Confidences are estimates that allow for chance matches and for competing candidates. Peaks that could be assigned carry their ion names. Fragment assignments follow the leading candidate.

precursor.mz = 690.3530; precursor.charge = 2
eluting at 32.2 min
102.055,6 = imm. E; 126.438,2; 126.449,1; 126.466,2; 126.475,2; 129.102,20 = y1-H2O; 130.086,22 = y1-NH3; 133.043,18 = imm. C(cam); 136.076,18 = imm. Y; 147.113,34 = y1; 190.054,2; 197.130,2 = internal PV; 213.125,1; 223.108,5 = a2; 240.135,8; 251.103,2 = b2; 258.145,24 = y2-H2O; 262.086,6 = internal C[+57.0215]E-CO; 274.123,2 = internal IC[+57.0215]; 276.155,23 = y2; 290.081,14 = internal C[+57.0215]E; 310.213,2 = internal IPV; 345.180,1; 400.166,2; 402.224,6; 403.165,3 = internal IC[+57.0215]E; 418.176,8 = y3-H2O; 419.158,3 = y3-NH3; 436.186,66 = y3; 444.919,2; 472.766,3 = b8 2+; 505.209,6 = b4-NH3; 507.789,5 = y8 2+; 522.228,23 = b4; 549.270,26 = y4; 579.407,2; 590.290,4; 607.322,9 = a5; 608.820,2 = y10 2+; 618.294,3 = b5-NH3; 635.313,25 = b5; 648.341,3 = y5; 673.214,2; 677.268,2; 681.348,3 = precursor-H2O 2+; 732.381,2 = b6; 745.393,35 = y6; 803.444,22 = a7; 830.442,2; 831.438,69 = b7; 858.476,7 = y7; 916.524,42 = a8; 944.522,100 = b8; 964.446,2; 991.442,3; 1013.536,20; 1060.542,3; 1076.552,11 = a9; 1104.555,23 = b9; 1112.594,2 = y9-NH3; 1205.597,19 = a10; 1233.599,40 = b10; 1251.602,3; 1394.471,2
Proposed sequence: YSDRIPVIC[+57.0215]EK (prob. 99%)
Modified residues: carbamidomethylation on C9; Elemental formula: C60H98N16O19S; Calculated mass: 1378.6915 Da; Error: -0.0 ppm; Intensity explained: 91%; Cleavages seen: 10 of 10; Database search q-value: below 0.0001; Precursor neutral mass: 1378.691 Da; Residues whose order the peaks leave open: none

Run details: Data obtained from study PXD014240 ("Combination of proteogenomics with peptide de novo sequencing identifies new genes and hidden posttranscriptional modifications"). Sample origin: Sordaria macrospora. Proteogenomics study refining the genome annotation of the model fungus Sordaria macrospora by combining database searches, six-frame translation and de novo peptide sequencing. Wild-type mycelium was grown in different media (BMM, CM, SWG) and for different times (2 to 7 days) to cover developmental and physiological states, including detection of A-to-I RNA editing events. The digest was prepared with trypsin.